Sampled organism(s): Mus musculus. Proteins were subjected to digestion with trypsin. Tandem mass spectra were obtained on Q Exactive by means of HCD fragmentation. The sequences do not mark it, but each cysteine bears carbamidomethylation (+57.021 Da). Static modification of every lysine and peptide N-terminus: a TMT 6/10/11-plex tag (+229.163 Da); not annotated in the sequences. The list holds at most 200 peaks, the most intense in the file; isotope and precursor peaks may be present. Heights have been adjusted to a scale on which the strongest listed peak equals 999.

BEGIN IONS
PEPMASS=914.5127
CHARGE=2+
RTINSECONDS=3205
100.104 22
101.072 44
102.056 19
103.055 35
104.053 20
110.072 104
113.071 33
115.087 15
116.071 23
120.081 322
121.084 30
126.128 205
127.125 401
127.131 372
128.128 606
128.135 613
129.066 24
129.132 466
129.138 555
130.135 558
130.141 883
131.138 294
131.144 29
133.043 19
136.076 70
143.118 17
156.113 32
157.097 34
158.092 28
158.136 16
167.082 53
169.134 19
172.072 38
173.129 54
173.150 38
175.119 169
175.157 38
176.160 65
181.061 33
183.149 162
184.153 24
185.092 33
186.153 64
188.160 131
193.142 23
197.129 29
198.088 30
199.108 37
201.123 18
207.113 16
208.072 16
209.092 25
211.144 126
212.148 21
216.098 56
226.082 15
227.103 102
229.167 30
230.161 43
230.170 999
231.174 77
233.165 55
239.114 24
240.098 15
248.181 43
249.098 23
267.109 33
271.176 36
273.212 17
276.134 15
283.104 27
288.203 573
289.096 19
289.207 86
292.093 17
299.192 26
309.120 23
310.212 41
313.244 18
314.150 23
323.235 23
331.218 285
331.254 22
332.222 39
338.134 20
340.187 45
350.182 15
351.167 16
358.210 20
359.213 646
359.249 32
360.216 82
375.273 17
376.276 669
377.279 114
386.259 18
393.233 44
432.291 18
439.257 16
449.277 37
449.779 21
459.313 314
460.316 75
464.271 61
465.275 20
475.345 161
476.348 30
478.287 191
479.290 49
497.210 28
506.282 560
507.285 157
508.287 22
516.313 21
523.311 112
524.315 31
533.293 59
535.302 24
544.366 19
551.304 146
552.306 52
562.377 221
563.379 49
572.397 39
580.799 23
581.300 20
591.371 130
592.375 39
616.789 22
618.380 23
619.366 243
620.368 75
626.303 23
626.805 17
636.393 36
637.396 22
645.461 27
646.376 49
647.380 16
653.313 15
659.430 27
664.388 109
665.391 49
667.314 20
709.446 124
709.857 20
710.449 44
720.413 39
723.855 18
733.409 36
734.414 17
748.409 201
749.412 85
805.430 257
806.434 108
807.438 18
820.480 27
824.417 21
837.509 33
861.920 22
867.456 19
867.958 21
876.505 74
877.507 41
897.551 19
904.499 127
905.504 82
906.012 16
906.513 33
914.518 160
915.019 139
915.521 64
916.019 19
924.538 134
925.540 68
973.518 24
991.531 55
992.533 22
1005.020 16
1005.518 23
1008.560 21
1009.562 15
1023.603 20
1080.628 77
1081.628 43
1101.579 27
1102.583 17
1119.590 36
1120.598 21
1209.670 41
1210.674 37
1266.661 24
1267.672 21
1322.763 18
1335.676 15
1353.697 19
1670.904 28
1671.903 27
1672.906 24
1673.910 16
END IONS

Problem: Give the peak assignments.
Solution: 376.276 = y1; 475.345 = y2; 562.377 = y3; 709.446 = y4; 837.509 = y5; 924.538 = y6; 1023.603 = y7; 1080.628 = y8; 1209.670 = y9; 1322.763 = y10; 359.213 = b1; 506.282 = b2; 619.366 = b3; 748.409 = b4; 805.430 = b5; 904.499 = b6; 991.531 = b7; 1119.590 = b8; 1266.661 = b9; 1353.697 = b10; 359.249 = y1-NH3; 544.366 = y3-H2O; 820.480 = y5-NH3; 973.518 = b7-H2O; 1101.579 = b8-H2O; 1335.676 = b10-H2O; 331.218 = a1; 478.287 = a2; 591.371 = a3; 720.413 = a4; 876.505 = a6; 914.518 = p(2+); 157.097 = GV internal; 198.088 = SQ-H2O internal; 216.098 = SQ internal; 276.134 = QF internal; 101.072 = imm(Q); 102.056 = imm(E); 120.081 = imm(F); 230.170 = tag ion; 126.128 = reporter ion; 127.125 = reporter ion; 127.131 = reporter ion; 128.128 = reporter ion; 128.135 = reporter ion; 129.132 = reporter ion; 129.138 = reporter ion; 130.135 = reporter ion; 130.141 = reporter ion; 131.138 = reporter ion; 131.144 = reporter ion; 121.084 = imm(F)+i; 231.174 = tag ion+i; 332.222 = a1+i; 360.216 = b1+i; 377.279 = y1+i; 476.348 = y2+i; 479.290 = a2+i; 507.285 = b2+i; 508.287 = b2+2i; 563.379 = y3+i; 592.375 = a3+i; 620.368 = b3+i; 710.449 = y4+i; 749.412 = b4+i; 806.434 = b5+i; 807.438 = b5+2i; 877.507 = a6+i; 905.504 = b6+i; 906.513 = b6+2i; 915.019 = p(2+)+i; 915.521 = p(2+)+2i; 916.019 = p(2+)+3i; 925.540 = y6+i; 992.533 = b7+i; 1081.628 = y8+i; 1102.583 = b8-H2O+i; 1120.598 = b8+i; 1210.674 = y9+i; 1267.672 = b9+i

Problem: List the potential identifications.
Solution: EFIEGVSQFSVK
Estimated probability: 0.90

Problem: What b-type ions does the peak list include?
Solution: b1, b2, b3, b4, b5, b6, b7, b8, b9 and b10.

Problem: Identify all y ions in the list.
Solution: y1, y2, y3, y4, y5, y6, y7, y8, y9 and y10.